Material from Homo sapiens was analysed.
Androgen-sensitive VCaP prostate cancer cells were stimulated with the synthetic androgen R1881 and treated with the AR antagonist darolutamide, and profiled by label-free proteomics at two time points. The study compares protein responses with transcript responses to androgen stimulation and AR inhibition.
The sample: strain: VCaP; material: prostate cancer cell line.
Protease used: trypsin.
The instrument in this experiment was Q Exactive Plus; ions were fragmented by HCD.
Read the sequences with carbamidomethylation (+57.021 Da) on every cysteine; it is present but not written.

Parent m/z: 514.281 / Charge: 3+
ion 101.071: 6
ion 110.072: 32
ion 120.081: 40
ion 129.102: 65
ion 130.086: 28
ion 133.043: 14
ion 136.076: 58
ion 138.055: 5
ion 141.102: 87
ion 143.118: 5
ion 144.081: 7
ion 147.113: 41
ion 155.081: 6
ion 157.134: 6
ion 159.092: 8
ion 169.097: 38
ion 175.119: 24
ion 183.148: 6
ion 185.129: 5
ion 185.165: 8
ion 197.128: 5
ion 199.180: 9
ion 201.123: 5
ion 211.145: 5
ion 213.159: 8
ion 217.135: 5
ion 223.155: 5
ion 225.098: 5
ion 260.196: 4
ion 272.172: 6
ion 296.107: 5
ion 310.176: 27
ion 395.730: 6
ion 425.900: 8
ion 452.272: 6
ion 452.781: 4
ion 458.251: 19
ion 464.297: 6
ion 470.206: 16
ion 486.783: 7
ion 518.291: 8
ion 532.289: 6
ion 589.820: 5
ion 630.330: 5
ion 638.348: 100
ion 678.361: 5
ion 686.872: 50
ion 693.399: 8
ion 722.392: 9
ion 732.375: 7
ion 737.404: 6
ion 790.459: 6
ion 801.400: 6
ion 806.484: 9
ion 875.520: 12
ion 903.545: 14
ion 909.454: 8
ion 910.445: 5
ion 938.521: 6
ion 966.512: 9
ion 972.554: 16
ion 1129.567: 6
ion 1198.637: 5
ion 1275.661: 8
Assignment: PAPPLRPSAALCYK
Reliability: almost certain, 99%
Bonds covered: 8 of 13
Source protein: Rho guanine nucleotide exchange factor 7 (ARHGEF7, Q14155)
Residues: 657-670
Protein's organism: Homo sapiens
Measured neutral mass: 1539.821 Da
Residues whose order the peaks leave open: L5-R6, P7-L11
Identified fragments:
| m/z | ion |
|---|---|
| 147.113 | y1 +K |
| 310.176 | y2 +Y |
| 470.206 | y3 +C |
| 909.454 | y8 |
| 589.820 | y10++ +LR |
| 638.348 | y11++ +P |
| 425.900 | y11+++ |
| 686.872 | y12++ +P |
| 458.251 | y12+++ |
| 722.392 | y13++ +A |
| 169.097 | b2 +PA |
| 129.102 | y1-H2O |
| 130.086 | y1-NH3 |
| 678.361 | y12-NH3++ |
| 141.102 | a2 |
| 157.134 | int(AL-CO) |
| 183.148 | int(PL-CO) |
| 185.129 | int(AL) |
| 211.145 | int(PL) |
| 464.297 | int(PPLR) |
| 133.043 | imm(C(cam)) |
| 136.076 | imm(Y) |